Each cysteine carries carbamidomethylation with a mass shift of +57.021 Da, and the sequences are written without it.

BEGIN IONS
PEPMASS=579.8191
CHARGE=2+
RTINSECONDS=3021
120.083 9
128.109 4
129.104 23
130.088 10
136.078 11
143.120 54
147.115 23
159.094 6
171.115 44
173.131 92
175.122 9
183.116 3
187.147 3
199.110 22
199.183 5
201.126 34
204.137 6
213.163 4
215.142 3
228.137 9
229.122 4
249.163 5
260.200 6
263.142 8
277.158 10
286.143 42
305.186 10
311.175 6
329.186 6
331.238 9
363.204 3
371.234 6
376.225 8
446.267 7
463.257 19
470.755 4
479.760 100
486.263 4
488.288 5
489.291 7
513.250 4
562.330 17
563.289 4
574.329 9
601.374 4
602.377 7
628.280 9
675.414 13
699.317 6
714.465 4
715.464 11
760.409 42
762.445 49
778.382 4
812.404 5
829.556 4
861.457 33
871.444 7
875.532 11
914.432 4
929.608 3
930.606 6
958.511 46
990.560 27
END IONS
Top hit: SIPTWQDALK 0.99
Mods: none | Theoretical neutral mass: 1157.6081 Da | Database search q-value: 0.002 | Protein match: dTDP-4-dehydrorhamnose reductase (rfbD, A0A2R7ZYF1) | Position in protein: 263-272 | Protein's organism: Carnobacterium divergens | Observed mass: 1157.624 Da | Peptide ends: one end was not made by the enzyme | Order not fixed by the main ion series: S1-I2
Fragment matches:
129.10,y1-H2O
130.09,y1-NH3
147.12,y1
159.09,W immonium
171.12,internal PT-CO
173.13,a2
183.12,b2-H2O
199.11,internal PT
201.13,b2
260.20,y2
331.24,y3
446.27,y4
470.76,y8-H2O++
479.76,y8++
513.25,internal PTWQ
574.33,y5
628.28,internal PTWQD
699.32,internal PTWQDA
760.41,y6
861.46,y7
958.51,y8

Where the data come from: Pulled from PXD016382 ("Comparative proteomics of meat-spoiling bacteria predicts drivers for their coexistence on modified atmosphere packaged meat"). Experimental condition: material: bacterial cells; medium: meat simulation medium; time: exponential growth phase. The proteins were cleaved with trypsin. Fragmentation was carried out by HCD, with Q Exactive HF-X as the instrument.